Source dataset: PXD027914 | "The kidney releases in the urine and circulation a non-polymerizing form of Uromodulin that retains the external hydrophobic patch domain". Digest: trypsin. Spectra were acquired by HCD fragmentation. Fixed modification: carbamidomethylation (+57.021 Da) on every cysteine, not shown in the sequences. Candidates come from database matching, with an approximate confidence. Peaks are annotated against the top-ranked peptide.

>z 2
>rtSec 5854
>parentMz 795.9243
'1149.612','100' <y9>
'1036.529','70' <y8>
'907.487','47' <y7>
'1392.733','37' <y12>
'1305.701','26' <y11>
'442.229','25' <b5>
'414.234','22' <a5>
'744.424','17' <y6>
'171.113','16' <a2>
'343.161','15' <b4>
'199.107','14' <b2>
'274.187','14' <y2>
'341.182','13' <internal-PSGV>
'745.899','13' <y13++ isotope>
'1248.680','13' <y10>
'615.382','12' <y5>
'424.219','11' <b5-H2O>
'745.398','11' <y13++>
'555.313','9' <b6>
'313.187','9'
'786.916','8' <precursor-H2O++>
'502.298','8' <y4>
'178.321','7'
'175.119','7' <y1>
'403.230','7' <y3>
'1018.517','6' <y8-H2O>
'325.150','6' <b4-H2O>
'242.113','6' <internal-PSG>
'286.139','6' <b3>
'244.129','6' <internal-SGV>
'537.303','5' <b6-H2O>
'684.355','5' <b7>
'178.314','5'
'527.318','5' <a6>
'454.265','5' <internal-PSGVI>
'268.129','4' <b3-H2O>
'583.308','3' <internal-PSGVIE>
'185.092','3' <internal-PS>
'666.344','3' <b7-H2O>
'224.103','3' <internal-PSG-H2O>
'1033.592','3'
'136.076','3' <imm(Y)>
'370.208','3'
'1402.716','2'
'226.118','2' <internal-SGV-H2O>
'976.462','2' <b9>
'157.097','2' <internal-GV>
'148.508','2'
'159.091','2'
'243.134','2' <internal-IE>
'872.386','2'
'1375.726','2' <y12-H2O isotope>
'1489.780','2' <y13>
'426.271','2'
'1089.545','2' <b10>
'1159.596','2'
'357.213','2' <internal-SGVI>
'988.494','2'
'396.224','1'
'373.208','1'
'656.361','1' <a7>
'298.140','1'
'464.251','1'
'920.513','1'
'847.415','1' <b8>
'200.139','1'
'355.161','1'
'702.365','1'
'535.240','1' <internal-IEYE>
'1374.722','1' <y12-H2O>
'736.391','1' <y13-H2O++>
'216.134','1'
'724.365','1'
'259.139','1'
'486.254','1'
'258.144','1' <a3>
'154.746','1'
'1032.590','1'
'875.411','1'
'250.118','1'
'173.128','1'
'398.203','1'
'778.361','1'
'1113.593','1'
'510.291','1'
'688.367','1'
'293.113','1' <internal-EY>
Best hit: TPSGVIEYEIVEVR, confident
Elemental formula: C71H115N17O24
Calculated mass: 1589.8301 Da
Error: +2.5 ppm
Intensity explained: 90%
Bond coverage: 13 of 13
Neutral mass: 1589.834 Da